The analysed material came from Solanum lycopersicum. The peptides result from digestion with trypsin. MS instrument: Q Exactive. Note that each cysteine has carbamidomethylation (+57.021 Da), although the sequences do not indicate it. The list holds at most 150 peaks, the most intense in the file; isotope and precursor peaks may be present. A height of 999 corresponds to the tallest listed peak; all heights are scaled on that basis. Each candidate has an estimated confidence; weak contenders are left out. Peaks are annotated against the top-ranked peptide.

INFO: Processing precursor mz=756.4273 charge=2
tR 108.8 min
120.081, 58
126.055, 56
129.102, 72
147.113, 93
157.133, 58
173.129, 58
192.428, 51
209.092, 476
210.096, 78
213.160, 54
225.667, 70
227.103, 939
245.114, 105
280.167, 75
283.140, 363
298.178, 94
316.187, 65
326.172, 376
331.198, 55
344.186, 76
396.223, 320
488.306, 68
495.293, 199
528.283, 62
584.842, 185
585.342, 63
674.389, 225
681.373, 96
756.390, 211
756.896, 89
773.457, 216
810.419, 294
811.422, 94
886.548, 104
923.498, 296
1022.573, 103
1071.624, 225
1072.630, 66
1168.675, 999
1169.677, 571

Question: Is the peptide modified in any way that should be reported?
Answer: Yes. Mods: acetylation on the N-terminus.

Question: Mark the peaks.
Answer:
147.113	y1+ +K
488.306	y4+ +EIV
674.389	y5+ +W
773.457	y6+ +V
886.548	y7+ +L
1071.624	y9+ +GQ
1168.675	y10+ +P
584.842	y10++
245.114	b2+ +(ac)-TT
344.186	b3+ +V
129.102	y1-H2O+
227.103	b2-H2O+
326.172	b3-H2O+
316.187	a3+
213.160	int. LV
280.167	int. TVP-H2O
283.140	int. PGQ
298.178	int. TVP
396.223	int. PGQL
495.293	int. PGQLV
528.283	int. LVWE
681.373	int. PGQLVW
585.342	y10++ M+1
1072.630	y9+ M+1
1169.677	y10+ M+1

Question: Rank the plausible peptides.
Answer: (ac)-TTVPGQLVWEIVK
Confidence: confident

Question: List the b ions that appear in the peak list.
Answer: b2 and b3.

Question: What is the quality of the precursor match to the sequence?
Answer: The computed m/z is 756.4270; the error is therefore +0.3 ppm.

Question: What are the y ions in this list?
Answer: y1, y4, y5, y6, y7, y9 and y10.